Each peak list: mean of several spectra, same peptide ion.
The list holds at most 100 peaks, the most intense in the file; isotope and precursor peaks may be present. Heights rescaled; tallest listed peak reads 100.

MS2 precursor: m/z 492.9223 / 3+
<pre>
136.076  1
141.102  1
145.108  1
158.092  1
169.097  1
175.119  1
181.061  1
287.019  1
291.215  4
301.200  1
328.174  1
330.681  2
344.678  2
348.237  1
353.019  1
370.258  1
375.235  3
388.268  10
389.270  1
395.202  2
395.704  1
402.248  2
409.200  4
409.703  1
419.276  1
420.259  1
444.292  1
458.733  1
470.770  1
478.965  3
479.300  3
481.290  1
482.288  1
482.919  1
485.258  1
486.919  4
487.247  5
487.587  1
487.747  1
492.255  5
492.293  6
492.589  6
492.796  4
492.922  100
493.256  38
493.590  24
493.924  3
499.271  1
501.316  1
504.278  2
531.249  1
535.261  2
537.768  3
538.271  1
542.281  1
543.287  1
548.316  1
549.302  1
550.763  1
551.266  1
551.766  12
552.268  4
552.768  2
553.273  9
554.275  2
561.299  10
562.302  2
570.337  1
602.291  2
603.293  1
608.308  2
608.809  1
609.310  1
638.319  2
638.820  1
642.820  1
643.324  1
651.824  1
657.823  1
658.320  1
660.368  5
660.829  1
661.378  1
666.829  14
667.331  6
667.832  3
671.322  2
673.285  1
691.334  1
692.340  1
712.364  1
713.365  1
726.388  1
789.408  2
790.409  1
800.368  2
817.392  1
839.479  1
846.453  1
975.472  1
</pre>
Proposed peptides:
* (itraq4)-GGSRGEEVGELSR, probability 99%
Elemental formula: C56[13C]3H101N20[15N]O23 | Residues whose order the peaks leave open: G2-R4, G5-E6
Fragment matches:
492.92,parent+++
493.26,parent+++ iso1
493.59,parent+++ iso2
551.77,b10++
561.30,y5
487.25,b9++
660.37,y6
552.27,b10++ iso1
486.92,parent-H2O+++
409.20,b7++
375.24,y3
493.92,parent+++ iso3
608.31,b11++
638.32,y12++
671.32,b6-NH3
552.77,b10++ iso2
344.68,b6++
562.30,y5 iso1
800.37,b7-NH3
789.41,y7
504.28,y4
651.82,b12++
458.73,b8++
542.28,b5-NH3
145.11,tag ion
158.09,y1-NH3
175.12,y1
638.82,y12++ iso1
487.75,b9++ iso1
608.81,b11++ iso1
661.38,y6 iso1
975.47,y9
543.29,b5-NH3 iso1
642.82,b12-H2O++
817.39,b7
643.32,b12-H2O++ iso1
485.26,b4-NH3
409.70,b7++ iso1
609.31,b11++ iso2
328.17,b3-H2O
790.41,y7 iso1

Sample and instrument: In terms of species, the sample is from Plasmodium falciparum. These are HCD spectra.